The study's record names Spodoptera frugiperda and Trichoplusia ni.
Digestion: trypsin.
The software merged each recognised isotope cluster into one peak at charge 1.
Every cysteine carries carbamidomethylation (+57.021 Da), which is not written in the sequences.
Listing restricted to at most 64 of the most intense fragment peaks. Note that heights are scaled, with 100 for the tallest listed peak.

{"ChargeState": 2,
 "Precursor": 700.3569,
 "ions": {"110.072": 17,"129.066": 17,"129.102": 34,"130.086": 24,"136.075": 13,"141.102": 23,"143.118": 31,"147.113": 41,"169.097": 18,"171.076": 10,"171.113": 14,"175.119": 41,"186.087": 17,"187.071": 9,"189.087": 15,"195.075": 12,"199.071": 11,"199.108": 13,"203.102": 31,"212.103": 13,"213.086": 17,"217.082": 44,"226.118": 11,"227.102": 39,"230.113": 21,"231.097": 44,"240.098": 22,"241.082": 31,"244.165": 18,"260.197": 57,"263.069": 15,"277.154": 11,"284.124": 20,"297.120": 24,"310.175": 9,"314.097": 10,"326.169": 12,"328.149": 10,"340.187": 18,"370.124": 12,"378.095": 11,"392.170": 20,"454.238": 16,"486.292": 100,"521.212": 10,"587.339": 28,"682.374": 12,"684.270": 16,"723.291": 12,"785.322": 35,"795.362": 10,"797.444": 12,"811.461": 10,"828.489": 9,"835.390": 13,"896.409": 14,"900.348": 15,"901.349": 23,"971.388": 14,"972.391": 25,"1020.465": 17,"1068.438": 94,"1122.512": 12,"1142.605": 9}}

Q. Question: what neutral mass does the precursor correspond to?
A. It is 1398.699 Da, since (m/z − 1.00728) × 2 gives that value.

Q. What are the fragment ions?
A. 129.102 is y1-H2O, 130.086 is y1-NH3, 147.113 is y1, 230.113 is a2, 240.098 is b2-H2O, 241.082 is b2-NH3, 260.197 is y2, 328.149 is int TPE, 340.187 is int PEI, 370.124 is b3-NH3, 486.292 is y4, 587.339 is y5, 795.362 is b7-H2O, 811.461 is y7-NH3, 828.489 is y7, 896.409 is b8-H2O, 1122.512 is b10-H2O, 1142.605 is y10

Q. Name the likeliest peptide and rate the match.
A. {"QEEGQQLTPEIK": "99%"}